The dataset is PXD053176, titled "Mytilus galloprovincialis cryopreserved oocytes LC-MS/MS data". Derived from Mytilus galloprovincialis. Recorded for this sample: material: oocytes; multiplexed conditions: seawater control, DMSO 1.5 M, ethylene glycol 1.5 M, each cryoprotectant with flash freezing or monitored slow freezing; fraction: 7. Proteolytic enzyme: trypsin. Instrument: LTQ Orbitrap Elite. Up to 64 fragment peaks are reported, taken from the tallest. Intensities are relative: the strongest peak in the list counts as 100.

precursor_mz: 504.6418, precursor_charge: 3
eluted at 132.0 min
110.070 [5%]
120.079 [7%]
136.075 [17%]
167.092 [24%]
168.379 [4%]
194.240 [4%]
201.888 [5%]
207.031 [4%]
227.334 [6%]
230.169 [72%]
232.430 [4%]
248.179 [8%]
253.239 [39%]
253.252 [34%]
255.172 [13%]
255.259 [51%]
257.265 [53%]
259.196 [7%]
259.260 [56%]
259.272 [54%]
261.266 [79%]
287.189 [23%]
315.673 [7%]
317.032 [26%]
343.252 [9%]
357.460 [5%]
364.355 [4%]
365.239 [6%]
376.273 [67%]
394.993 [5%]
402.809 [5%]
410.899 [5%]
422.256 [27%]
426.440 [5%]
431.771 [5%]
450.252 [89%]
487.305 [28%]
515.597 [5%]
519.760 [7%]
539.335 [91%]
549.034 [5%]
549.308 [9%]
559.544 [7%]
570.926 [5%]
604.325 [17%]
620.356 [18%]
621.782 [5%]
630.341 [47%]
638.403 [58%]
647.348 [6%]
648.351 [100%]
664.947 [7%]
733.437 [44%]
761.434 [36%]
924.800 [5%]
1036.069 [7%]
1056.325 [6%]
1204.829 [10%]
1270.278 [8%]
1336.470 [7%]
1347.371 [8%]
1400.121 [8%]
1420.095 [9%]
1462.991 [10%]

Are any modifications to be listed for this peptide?
Yes, record a TMT 6/10/11-plex tag on the N-terminus and a TMT 6/10/11-plex tag on K9.

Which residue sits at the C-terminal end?
K, that is, lysine.

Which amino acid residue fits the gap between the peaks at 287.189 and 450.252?
A residue mass of 163.063, that of tyrosine (Y), matches the observed gap of 163.063.

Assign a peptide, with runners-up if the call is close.
  (+229.16)-GYPTLIVYK(+229.16) (0.99)

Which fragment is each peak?
mz,ion
136.075,immonium Y
230.169,cleaved tag
259.196,a1
287.189,b1
376.273,y1
422.256,a2
450.252,b2
539.335,y2
620.356,a4
630.341,b4-H2O
638.403,y3
648.351,b4
733.437,a5
761.434,b5

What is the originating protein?
Thioredoxin domain-containing protein 5 (MGAL_10B041593, A0A8B6BT38), residues 351 to 359; the same sequence is also encoded elsewhere (other genes: 1).

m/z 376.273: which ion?
mz=376.273; ion=y1; description=the last residue (K), charge 1+